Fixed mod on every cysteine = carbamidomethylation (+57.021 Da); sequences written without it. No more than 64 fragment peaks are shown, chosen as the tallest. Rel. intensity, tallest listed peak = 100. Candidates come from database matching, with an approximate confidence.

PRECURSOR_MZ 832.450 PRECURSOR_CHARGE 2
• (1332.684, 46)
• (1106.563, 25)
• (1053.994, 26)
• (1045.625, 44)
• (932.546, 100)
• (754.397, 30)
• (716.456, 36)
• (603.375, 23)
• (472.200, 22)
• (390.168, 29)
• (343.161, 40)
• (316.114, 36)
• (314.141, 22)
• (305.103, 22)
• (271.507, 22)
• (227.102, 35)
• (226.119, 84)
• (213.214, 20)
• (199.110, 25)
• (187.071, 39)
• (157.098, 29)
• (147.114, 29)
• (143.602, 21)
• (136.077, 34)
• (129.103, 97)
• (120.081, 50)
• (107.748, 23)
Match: (carb)-IGEEFLTDLSQLKK
Posterior probability: 0.90
Competing matches: none in contention
Modified residues: carbamylation on the N-terminus; Formula: C74H122N18O25; Theoretical neutral mass: 1662.8829 Da; Intensity explained: 57%; Cleavages seen: 8 of 13; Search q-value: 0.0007; Taxon: Homo sapiens
Peaks accounted for: {"120.081": "Imm-F", "129.103": "a1+", "147.114": "y1+", "157.098": "b1+", "187.071": "internal GE", "316.114": "internal GEE", "343.161": "b3+", "472.200": "b4+", "603.375": "y5+", "716.456": "y6+", "754.397": "y13++", "932.546": "y8+", "1045.625": "y9+"}

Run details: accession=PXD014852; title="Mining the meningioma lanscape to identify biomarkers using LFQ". Organism of origin: Homo sapiens. Conditions of this sample: material: brain tumor tissue; clinical group: meningioma. The digestion used trypsin. Spectra were acquired by HCD fragmentation; the instrument was Q Exactive.